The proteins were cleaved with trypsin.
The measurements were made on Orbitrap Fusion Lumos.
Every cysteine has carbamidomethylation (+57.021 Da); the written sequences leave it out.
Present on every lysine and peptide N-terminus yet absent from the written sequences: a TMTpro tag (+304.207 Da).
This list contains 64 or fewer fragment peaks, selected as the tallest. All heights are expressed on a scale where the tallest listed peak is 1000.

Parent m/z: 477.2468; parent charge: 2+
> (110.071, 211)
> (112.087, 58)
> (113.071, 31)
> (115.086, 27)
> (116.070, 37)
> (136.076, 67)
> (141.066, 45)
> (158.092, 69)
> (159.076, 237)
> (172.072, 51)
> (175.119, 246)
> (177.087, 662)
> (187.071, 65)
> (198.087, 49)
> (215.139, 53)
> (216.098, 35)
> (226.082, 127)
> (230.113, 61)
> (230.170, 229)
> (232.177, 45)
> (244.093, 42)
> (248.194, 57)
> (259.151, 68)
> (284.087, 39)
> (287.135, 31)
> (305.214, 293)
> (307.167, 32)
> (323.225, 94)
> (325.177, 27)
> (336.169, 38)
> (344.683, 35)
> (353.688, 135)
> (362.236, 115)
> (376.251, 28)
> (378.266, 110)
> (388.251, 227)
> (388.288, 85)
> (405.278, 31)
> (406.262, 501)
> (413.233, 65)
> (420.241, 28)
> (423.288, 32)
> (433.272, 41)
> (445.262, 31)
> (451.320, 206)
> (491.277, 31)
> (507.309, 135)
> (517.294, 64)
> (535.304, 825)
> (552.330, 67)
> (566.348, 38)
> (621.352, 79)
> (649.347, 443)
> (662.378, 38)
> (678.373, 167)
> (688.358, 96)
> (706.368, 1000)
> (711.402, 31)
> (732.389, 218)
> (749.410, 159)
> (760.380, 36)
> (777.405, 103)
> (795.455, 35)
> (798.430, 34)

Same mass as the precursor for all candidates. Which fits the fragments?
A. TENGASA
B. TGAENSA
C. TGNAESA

The answer is A, TENGASA.

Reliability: 90%
Ion assignments:
706.368: b4
535.304: b2
177.087: y2
406.262: b1
649.347: b3
305.214: whole tag
159.076: y2-H2O
678.373: a4
749.410: a5
507.309: a2
226.082: internal-EN-H2O
378.266: a1
777.405: b5
688.358: b4-H2O
621.352: a3
517.294: b2-H2O
230.113: y3-H2O
172.072: internal-NG
198.087: internal-GAS-H2O
244.093: internal-EN
760.380: b5-NH3
216.098: internal-GAS
287.135: y4-H2O